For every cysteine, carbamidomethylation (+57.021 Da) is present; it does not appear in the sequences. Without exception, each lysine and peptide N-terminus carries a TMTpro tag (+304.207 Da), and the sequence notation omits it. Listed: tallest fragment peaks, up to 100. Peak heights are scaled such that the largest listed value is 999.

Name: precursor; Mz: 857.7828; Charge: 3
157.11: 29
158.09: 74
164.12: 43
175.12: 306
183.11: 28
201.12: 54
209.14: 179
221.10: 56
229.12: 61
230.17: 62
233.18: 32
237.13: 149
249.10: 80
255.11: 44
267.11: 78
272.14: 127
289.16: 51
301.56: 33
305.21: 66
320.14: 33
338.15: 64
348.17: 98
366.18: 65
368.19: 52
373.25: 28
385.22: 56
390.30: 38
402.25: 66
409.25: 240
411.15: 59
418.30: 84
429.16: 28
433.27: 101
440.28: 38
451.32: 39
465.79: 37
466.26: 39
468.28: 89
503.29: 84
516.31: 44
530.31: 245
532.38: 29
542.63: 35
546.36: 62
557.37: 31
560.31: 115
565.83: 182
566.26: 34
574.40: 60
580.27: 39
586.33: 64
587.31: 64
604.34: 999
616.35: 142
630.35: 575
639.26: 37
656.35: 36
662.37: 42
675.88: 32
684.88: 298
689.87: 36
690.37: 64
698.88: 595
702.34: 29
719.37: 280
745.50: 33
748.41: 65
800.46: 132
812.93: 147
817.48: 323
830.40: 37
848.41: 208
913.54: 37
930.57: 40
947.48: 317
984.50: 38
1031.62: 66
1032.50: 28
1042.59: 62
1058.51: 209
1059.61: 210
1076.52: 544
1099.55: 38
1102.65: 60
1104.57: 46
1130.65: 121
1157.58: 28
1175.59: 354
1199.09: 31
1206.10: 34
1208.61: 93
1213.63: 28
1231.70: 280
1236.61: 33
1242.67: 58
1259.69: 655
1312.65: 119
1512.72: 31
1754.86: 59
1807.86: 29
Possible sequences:
  LRQDLEAEHVEVEDTTLNR - firm, 99%
Elemental formula: C102[13C]7H180N30[15N]2O39
Calculated mass: 2570.3261 Da
Explained intensity: 82%
Bond coverage: 17 of 18
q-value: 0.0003
Observed mass: 2570.327 Da
Order not fixed by the main ion series: Q3-D4
Assignments: 604.34 = y5; 1259.69 = b8; 698.88 = b9++; 630.35 = b8++; 1076.52 = y9; 1175.59 = y10; 817.48 = b4; 947.48 = y8; 175.12 = y1; 719.37 = y6; 1231.70 = a8; 530.31 = b6++; 409.25 = b4++; 1059.61 = b6; 1058.51 = y9-H2O; 848.41 = y7; 565.83 = b7++; 209.14 = int. HV-CO; 237.13 = int. HV; 812.93 = b11++; 800.46 = b4-NH3; 272.14 = y2-NH3; 1130.65 = b7; 1312.65 = y11; 348.17 = int. EHV-H2O; 418.30 = b1; 503.29 = y4; 249.10 = int. EH-H2O; 267.11 = int. EH; 158.09 = y1-NH3; 1031.62 = a6; 305.21 = whole tag; 402.25 = y3; 748.41 = b10++; 366.18 = int. EHV; 587.31 = y5-NH3; 690.37 = b9-NH3++; 586.33 = y5-H2O; 338.15 = int. AEH; 1042.59 = b6-NH3; 229.12 = int. DL; 574.40 = b2; 1102.65 = a7; 1754.86 = y15; 1242.67 = b8-NH3; 385.22 = y3-NH3; 201.12 = int. DL-CO; 289.16 = y2; 930.57 = b5; 984.50 = b14++; 390.30 = a1; 830.40 = y7-H2O; 465.79 = b5++; 913.54 = b5-NH3; 689.87 = b9-H2O++; 320.14 = int. AEH-H2O; 1512.72 = y13; 557.37 = b2-NH3; 157.11 = y1-H2O; 702.34 = y6-NH3; 1157.58 = y10-H2O

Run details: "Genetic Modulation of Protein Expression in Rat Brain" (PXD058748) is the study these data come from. Sample species: Rattus norvegicus. Sample conditions: material: whole brain. Digestion: trypsin. How were the spectra acquired? On Orbitrap Fusion, using HCD.